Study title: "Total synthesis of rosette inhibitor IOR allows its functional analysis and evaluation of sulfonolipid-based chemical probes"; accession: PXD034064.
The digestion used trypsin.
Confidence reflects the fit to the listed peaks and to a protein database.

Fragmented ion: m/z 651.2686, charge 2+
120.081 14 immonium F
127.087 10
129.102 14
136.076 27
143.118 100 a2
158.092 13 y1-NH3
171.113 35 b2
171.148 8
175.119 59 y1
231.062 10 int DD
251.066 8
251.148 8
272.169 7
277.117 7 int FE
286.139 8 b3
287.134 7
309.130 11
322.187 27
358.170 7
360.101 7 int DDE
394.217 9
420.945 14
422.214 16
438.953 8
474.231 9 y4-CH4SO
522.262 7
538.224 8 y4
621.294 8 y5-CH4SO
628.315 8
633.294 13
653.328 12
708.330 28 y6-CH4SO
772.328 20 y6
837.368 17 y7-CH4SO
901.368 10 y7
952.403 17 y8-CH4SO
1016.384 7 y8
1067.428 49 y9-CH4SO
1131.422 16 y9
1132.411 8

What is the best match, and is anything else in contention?
* AVDDESFEM[+15.9949]SR (firm, 99%)

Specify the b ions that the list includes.
b2 and b3.